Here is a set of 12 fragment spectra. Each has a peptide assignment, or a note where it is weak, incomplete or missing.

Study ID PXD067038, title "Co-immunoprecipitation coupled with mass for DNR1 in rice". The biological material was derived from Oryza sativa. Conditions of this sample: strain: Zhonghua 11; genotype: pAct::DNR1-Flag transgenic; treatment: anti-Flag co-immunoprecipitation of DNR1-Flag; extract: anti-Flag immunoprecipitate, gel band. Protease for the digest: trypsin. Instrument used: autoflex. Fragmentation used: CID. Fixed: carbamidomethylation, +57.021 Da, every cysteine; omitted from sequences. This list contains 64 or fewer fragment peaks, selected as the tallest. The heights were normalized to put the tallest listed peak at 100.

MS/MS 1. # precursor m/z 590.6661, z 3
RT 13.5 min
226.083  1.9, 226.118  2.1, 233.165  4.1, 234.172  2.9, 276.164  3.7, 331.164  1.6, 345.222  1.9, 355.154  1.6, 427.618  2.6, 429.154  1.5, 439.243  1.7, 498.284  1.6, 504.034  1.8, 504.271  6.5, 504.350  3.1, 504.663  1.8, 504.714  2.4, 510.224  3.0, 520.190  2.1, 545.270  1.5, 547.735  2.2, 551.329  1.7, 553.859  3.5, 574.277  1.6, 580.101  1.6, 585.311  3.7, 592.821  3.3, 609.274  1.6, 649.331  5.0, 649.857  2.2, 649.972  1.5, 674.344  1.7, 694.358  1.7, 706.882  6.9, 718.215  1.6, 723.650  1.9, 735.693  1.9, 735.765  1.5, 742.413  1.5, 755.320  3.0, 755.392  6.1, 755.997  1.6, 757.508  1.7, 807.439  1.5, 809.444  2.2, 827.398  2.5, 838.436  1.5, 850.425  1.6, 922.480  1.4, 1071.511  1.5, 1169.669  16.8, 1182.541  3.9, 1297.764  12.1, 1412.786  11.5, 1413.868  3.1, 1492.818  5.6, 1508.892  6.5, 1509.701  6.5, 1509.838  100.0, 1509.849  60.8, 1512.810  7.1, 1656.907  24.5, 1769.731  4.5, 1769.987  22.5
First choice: IFPDKPVTIRPTETR
Certainty: 90%
Runners-up: -
Fragment assignments:
mz,ion
276.164,y2
1169.669,y10
1297.764,y11
1412.786,y12
1509.838,y13
1656.907,y14
1492.818,y13-NH3
233.165,a2
1769.987,parent

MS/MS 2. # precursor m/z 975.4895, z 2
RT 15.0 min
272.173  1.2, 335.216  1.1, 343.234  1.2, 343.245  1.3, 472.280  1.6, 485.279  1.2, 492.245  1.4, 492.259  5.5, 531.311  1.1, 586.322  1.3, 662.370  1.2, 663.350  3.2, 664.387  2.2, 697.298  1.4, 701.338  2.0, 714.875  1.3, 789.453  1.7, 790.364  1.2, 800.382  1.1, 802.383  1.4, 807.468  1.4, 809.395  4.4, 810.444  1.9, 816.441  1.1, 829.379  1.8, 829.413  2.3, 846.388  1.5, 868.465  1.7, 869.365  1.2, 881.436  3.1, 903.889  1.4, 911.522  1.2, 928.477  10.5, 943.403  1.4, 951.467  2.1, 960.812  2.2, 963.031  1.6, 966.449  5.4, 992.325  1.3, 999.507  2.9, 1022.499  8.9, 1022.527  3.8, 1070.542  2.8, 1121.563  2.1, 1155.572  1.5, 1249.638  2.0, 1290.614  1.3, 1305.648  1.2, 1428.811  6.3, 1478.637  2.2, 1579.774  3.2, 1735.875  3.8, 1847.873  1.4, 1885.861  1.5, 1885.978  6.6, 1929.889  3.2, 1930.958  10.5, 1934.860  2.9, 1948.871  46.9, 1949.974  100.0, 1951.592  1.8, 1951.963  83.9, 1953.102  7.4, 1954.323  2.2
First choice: LTGVTGGDQVAAAM[Oxidation]GIYGPR
Certainty: 90%
Runners-up: -
Fragment assignments:
mz,ion
272.173,y2
492.259,y4
662.370,y6
809.395,y7
951.467,y9
1022.499,y10
1121.563,y11
1249.638,y12
1579.774,y16
1735.875,y18
472.280,b5
586.322,b7
701.338,b8
829.413,b9
928.477,b10
999.507,b11
1070.542,b12
816.441,y8-CH4SO
1949.974,parent

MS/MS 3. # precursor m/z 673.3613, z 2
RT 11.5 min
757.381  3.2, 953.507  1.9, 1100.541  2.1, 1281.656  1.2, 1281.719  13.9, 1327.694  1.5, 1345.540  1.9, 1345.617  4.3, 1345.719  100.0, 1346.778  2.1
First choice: RAVETEAPVM[Oxidation]VK
Certainty: 90%
Runners-up: -
Fragment assignments:
mz,ion
757.381,b7
953.507,b9
1100.541,b10
1345.719,parent

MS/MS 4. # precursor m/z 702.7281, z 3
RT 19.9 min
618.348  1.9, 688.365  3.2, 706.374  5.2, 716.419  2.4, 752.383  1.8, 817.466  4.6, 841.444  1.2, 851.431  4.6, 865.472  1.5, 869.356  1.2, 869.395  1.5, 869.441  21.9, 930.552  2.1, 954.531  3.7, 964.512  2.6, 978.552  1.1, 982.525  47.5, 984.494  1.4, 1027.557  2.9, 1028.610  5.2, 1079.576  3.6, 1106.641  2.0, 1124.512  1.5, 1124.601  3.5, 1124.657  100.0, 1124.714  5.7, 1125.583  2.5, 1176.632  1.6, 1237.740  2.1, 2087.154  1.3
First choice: KFETLSYLPPLTVEDLLK
Certainty: 90%
Runners-up: -
Fragment assignments:
mz,ion
716.419,y6
817.466,y7
930.552,y8
1124.657,y10
1237.740,y11
706.374,b6
869.441,b7
982.525,b8
1079.576,b9
1176.632,b10
1106.641,y10-H2O
688.365,b6-H2O
851.431,b7-H2O
964.512,b8-H2O
841.444,a7
954.531,a8

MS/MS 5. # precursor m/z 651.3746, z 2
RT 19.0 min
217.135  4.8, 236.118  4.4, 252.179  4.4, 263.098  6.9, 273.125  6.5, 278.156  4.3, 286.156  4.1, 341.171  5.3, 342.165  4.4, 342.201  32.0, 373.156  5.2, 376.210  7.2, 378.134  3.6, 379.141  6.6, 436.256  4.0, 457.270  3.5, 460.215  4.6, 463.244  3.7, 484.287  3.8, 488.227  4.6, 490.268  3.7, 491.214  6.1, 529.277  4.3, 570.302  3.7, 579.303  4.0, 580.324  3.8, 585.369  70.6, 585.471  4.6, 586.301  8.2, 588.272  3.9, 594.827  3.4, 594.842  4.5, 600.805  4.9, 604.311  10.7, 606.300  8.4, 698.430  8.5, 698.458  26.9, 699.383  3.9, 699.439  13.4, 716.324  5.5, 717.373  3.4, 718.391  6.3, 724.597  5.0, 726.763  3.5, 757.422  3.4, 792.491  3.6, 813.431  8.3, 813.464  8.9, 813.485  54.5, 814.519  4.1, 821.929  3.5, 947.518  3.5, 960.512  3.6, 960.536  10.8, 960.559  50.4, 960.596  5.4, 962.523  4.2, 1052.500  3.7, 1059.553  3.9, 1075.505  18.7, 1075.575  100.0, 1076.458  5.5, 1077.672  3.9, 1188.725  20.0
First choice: IIDFDLPITVR
Certainty: 99%
Runners-up: -
Fragment assignments:
mz,ion
585.369,y5
698.458,y6
813.485,y7
960.559,y8
1075.575,y9
594.842,y10++
342.201,b3
717.373,b6
529.277,y9-H2O++
699.383,b6-H2O
491.214,int(IDFD)

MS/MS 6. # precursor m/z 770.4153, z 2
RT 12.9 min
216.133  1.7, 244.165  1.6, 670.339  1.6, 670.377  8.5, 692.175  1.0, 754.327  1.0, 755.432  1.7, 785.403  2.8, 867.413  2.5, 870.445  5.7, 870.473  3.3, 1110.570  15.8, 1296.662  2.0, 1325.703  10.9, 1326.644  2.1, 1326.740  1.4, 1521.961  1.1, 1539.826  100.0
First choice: TISKPVEDPSELPK
Certainty: 90%
Runners-up: -
Fragment assignments:
mz,ion
244.165,y2
670.377,y6
785.403,y7
1110.570,y10
1325.703,y12
755.432,b7
870.445,b8
1296.662,b12
1539.826,parent

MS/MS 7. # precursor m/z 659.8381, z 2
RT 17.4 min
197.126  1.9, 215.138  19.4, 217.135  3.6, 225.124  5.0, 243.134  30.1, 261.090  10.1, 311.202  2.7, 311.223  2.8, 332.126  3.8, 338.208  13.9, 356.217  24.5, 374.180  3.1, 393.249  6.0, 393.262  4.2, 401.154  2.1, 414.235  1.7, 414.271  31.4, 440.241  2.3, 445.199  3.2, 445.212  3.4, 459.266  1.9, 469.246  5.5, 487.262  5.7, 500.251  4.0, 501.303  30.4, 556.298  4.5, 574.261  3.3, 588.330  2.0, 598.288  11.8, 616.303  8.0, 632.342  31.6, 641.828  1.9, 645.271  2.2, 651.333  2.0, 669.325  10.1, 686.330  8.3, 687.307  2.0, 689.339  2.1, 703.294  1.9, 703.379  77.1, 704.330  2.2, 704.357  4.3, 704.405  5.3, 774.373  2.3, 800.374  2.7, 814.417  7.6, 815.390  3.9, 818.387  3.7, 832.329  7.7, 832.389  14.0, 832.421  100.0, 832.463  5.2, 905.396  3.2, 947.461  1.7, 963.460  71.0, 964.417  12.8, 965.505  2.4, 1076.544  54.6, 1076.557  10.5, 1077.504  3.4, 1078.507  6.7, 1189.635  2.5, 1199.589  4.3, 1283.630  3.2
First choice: ELLMEAMSPLGK
Certainty: 99%
Runners-up: -
Fragment assignments:
mz,ion
414.271,y4
501.303,y5
632.342,y6
703.379,y7
832.421,y8
963.460,y9
1076.544,y10
1189.635,y11
243.134,b2
356.217,b3
487.262,b4
616.303,b5
818.387,b7
814.417,y8-H2O
815.390,y8-NH3
225.124,b2-H2O
338.208,b3-H2O
469.246,b4-H2O
598.288,b5-H2O
669.325,b6-H2O
800.374,b7-H2O
215.138,a2
459.266,a4
651.333,parent-NH3++
261.090,int(ME)
332.126,int(MEA)
445.212,int(LMEA)

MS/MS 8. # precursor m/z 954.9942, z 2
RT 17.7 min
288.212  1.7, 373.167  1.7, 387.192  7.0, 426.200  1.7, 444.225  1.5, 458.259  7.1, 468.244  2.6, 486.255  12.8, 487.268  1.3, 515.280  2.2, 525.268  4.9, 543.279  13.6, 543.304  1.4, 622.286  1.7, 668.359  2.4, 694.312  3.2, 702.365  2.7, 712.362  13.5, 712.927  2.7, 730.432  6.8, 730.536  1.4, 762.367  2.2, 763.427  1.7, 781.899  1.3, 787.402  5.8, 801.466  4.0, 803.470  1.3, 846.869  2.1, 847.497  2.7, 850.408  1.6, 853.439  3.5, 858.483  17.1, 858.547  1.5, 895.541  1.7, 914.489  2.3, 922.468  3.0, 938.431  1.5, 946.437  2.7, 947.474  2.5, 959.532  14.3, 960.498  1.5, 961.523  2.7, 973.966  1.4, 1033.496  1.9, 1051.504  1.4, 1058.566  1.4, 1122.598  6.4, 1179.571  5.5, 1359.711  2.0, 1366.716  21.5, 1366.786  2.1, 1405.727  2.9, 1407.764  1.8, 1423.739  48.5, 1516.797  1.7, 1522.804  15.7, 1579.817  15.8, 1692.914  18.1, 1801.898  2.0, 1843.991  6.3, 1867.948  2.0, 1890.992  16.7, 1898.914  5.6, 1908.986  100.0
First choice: SELGVGPFYTGAPM[Oxidation]VVLR
Certainty: 99%
Runners-up: -
Fragment assignments:
mz,ion
730.432,y6
801.466,y7
858.483,y8
959.532,y9
1122.598,y10
1366.716,y12
1423.739,y13
712.362,y13++
1522.804,y14
1579.817,y15
1692.914,y16
387.192,b4
486.255,b5
543.279,b6
787.402,b8
1051.504,b10
1179.571,b12
895.541,y9-CH4SO
1405.727,y13-H2O
781.899,y15-NH3++
468.244,b5-H2O
525.268,b6-H2O
1033.496,b10-H2O
458.259,a5
515.280,a6
1908.986,parent

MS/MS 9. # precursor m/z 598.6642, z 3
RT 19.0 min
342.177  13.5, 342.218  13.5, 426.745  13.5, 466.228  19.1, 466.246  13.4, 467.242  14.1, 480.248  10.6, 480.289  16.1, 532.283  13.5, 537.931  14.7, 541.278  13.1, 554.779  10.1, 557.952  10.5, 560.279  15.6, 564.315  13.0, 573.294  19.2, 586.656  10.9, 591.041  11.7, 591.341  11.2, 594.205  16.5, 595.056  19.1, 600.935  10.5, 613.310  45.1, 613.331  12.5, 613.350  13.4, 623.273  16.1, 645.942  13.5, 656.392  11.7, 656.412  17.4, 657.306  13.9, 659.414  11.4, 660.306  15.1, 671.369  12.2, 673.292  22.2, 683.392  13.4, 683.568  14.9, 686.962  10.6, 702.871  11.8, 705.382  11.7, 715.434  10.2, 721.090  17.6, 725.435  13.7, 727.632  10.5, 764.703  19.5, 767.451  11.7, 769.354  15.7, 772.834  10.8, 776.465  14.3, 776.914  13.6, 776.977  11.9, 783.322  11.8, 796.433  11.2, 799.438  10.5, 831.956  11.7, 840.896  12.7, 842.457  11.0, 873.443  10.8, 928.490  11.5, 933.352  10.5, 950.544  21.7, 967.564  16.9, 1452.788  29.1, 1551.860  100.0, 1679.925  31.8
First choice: LEVLKPWTLTFSFGR
Certainty: 55%
Runners-up: -
Fragment assignments:
mz,ion
466.246,y4
613.310,y5
928.490,y8
1452.788,y12
1551.860,y13
967.564,b8
591.341,b10++
831.956,y14-H2O++
950.544,b8-NH3

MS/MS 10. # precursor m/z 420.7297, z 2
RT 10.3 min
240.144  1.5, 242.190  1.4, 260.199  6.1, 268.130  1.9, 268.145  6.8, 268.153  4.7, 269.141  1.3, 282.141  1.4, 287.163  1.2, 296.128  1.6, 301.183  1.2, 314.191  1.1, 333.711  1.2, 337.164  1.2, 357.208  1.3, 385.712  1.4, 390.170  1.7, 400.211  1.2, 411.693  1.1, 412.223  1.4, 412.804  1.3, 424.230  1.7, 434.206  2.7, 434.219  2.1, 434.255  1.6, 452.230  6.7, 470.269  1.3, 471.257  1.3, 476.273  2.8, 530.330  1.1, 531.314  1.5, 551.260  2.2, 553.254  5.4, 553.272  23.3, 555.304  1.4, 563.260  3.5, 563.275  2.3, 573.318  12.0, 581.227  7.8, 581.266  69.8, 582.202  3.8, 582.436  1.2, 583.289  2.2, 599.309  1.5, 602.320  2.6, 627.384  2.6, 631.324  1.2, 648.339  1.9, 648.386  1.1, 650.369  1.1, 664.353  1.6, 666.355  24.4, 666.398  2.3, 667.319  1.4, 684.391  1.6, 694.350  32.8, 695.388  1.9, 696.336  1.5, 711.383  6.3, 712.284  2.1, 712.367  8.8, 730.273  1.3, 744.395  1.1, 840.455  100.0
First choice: [Gln->pyro-Glu]-QRPSEIK
Certainty: 55%
Runners-up: -
Fragment assignments:
mz,ion
260.199,y2
476.273,y4
573.318,y5
287.163,y5++
268.145,b2
452.230,b4
581.266,b5
694.350,b6
555.304,y5-H2O
434.219,b4-H2O
563.260,b5-H2O
240.144,a2
424.230,a4
553.272,a5
666.355,a6
412.223,parent-NH3++
840.455,parent

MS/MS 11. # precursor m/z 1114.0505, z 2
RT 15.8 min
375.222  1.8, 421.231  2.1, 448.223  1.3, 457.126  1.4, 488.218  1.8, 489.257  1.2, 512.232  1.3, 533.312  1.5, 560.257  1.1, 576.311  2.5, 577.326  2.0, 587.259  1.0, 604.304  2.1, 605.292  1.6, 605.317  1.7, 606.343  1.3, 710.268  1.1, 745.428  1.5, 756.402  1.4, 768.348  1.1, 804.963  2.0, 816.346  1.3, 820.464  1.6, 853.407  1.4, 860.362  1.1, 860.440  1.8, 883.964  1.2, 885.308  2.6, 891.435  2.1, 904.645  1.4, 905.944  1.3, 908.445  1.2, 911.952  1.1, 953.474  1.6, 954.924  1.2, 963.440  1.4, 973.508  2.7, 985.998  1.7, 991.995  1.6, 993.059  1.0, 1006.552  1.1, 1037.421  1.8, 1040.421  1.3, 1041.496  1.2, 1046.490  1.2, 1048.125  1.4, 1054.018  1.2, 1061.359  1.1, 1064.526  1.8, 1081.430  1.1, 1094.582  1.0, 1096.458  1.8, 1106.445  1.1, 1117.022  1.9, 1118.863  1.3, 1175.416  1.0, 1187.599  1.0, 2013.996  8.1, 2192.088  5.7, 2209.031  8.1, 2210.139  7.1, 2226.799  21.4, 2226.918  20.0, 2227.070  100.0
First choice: VNYAGVSTNNYALDEIQEVK
Certainty: 75%
Runners-up: -
Fragment assignments:
mz,ion
375.222,y3
860.440,y7
973.508,y8
2013.996,y18
1064.526,y19++
448.223,b4
604.304,b6
853.407,y15-NH3++
488.218,b5-NH3

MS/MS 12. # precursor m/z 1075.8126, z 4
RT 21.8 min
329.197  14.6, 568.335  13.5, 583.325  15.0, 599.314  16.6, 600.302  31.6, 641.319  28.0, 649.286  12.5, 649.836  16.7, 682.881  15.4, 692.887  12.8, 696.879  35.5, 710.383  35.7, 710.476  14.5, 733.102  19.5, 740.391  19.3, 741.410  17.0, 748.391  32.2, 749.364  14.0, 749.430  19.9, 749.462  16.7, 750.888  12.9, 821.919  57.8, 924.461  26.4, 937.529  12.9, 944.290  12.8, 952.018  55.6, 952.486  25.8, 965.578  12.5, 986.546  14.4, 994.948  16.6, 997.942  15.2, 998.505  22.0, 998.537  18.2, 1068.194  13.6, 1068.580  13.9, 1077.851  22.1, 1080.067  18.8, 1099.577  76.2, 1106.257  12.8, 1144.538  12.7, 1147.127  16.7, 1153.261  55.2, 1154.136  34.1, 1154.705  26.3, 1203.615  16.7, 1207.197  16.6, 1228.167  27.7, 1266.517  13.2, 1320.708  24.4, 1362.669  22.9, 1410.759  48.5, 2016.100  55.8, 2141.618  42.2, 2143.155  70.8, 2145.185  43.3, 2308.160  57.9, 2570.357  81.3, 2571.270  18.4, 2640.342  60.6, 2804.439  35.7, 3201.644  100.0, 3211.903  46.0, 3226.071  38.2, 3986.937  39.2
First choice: M[Oxidation]LEPIKEEIPTISYADFYQLAGVVAVEVSGGPAVPFHPGR
Certainty: 90%
Runners-up: -
Fragment assignments:
mz,ion
329.197,y3
710.383,y6
952.018,y20++
2016.100,y21
1154.136,y23++
2640.342,y26
1320.708,y26++
3201.644,y31
600.302,b5
1099.577,b9
1410.759,b12
1362.669,b24++
696.879,b12-H2O++
740.391,b13-H2O++
821.919,b14-H2O++